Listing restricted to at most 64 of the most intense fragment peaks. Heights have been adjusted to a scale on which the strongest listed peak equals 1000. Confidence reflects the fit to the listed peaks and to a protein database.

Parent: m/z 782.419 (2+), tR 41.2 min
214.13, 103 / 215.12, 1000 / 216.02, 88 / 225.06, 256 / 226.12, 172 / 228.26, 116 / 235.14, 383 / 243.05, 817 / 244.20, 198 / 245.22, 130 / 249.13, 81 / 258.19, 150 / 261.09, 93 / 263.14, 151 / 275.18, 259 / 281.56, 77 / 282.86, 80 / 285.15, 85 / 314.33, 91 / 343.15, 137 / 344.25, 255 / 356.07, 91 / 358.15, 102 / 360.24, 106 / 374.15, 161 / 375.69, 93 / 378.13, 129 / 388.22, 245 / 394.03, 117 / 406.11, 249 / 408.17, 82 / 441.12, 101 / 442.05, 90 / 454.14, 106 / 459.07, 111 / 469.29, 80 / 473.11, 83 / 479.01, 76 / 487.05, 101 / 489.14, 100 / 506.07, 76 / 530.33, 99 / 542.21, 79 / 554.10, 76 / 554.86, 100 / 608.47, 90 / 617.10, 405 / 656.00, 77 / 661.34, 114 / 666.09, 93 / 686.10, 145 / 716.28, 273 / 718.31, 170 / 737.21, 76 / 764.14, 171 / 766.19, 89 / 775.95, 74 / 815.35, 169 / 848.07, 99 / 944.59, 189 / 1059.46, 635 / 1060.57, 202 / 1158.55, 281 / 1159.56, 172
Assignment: ELYVDEVVNEVKK
How sure: confident, 99%
Lower-ranked matches: none close
Theoretical neutral mass: 1562.8192 Da
Backbone bonds with an ion: 9 of 12
From protein: GTP pyrophosphokinase (relA, O54408)
Position in protein: 215-227
Observed mass: 1562.823 Da
Stretches of unproven order: E1-L2, N9-E10
Assigned peaks:
  275.18 y2
  374.15 y3
  617.10 y5
  716.28 y6
  815.35 y7
  408.17 y7 2+
  944.59 y8
  1059.46 y9
  530.33 y9 2+
  1158.55 y10
  661.34 y11 2+
  243.05 b2
  406.11 b3
  225.06 b2-H2O
  215.12 a2
  378.13 a3
  1060.57 y9 iso1
  1159.56 y10 iso1

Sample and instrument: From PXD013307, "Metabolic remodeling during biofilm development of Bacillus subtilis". The sample material stems from Bacillus subtilis subsp. subtilis NCIB 3610 = ATCC 6051 = DSM 10. Sample details: strain: NCIB 3610; material: pellicle biofilm cells; time: 32 h. Protease: trypsin. The data were collected using HCD fragmentation. Fragment m/z values are accurate only to about 0.5.